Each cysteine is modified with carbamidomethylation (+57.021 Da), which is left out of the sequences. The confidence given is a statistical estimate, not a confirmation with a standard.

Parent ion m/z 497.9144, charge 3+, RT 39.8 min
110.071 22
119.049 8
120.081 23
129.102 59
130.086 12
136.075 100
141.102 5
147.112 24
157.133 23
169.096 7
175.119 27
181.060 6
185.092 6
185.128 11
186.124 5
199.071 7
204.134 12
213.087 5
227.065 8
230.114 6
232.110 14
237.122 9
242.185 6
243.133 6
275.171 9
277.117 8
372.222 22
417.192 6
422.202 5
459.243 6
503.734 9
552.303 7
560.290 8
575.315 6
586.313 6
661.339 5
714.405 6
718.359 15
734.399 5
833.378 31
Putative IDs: {"EDGSFEIKDVPAGK": "99%"}
Calculated monoisotopic mass: 1490.7253 Da | Bonds covered: 7 of 13 | Source protein: Rhamnogalacturonan lyase domain-containing protein (NITMOv2_3655, A0A0K2GHF5) | Species: Nitrospira moscoviensis | Measured neutral mass: 1490.721 Da
Assigned peaks: 120.081 is F immonium | 129.102 is y1-H2O | 130.086 is y1-NH3 | 147.112 is y1 | 186.124 is y2-H2O | 204.134 is y2 | 227.065 is b2-H2O | 275.171 is y3 | 372.222 is y4 | 552.303 is y10^2 | 586.313 is y6 | 714.405 is y7

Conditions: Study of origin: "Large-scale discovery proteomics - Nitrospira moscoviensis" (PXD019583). Sample from Nitrospira moscoviensis. Recorded for this sample: run type: fraction series; strain: M-1; genome: NZ_CP011801.1; material: cells; medium: NOB mineral salts medium with nitrite; setting: membrane bioreactor, steady state; extract: soluble protein fraction, high pH reversed-phase fractionated; fraction: high pH fraction 3. The digesting enzyme was trypsin. MS used: Q Exactive.